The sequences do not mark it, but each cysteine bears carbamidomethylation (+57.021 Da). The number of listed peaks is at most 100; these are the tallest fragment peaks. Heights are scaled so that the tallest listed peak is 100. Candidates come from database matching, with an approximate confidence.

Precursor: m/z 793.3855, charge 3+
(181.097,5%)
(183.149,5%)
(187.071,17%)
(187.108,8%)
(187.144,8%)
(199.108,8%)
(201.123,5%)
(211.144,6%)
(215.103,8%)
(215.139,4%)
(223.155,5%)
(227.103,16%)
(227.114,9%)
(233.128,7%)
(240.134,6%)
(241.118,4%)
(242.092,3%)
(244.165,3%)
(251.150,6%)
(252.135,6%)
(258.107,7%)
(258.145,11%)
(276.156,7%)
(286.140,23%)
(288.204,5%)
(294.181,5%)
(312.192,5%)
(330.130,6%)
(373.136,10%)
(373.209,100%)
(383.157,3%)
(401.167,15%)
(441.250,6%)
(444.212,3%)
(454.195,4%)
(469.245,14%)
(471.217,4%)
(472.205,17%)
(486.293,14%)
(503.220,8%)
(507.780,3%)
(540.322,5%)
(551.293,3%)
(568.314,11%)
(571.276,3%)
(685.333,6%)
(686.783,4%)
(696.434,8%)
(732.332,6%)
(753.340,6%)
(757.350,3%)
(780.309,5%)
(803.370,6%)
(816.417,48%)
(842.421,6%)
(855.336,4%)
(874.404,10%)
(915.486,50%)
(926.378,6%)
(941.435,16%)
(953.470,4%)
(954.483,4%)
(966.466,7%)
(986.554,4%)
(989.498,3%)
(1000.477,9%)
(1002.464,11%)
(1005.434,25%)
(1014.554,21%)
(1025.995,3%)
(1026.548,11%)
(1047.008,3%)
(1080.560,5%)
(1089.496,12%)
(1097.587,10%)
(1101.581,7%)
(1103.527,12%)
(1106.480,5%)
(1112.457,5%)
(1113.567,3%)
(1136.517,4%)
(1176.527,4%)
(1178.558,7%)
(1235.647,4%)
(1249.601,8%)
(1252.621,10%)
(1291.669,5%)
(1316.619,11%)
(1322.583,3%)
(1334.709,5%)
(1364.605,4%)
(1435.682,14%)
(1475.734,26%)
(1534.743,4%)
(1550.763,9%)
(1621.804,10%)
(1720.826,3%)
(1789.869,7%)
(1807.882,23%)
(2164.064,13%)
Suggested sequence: ADVDAVWAGW(ox)GHASENPLLPEK
ID confidence: 75%
Peak labels:
276.156  y2
373.209  y3
187.108  y3 2+
486.293  y4
696.434  y6
1026.548  y9
1097.587  y10
1291.669  y12
1550.763  y14
1621.804  y15
1807.882  y16
989.498  y18 2+
1047.008  y19 2+
187.071  b2
286.140  b3
401.167  b4
472.205  b5
571.276  b6
757.350  b7
1080.560  y10-NH3
1475.734  y13-H2O
1789.869  y16-H2O
383.157  b4-H2O
454.195  b5-H2O
258.145  a3
444.212  a5
330.130  internal DVD

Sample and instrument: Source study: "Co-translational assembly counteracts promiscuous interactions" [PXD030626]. Sample from Saccharomyces cerevisiae. Conditions of this sample: material: affinity pull-down eluate. Enzyme used for proteolysis: trypsin. Instrument = Orbitrap Fusion Lumos. Fragment peaks have been charge-reduced to 1+ wherever their charge could be determined.